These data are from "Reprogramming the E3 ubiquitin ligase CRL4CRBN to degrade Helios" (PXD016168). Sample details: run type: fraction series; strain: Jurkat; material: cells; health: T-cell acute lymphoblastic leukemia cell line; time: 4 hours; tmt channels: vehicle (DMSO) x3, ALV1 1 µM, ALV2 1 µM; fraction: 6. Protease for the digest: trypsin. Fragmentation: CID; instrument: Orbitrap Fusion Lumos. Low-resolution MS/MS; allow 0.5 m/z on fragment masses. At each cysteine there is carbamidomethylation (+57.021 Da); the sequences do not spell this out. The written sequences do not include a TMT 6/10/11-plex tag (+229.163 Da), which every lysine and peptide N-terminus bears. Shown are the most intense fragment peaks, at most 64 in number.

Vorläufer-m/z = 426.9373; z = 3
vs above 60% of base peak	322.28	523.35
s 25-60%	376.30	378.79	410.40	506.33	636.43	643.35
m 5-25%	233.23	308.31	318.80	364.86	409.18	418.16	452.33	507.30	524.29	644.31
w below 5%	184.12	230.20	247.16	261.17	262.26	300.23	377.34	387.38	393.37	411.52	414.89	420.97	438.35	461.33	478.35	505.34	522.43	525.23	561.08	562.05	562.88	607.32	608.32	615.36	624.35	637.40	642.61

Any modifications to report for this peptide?
No, none to report.

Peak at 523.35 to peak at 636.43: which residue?
The gap amounts to 113.08; the matching residue is leucine or isoleucine (L/I) at residue mass 113.08.

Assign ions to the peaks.
- 308.31: y5^3
- 318.80: y3^2
- 322.28: b4^2
- 376.30: y1
- 377.34: y1 13C
- 378.79: b5^2
- 461.33: y5^2
- 523.35: y2
- 524.29: y2 13C
- 636.43: y3
- 637.40: y3 13C
- 643.35: b4
- 644.31: b4 13C

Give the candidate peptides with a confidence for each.
GAERIFK (prob. 85%)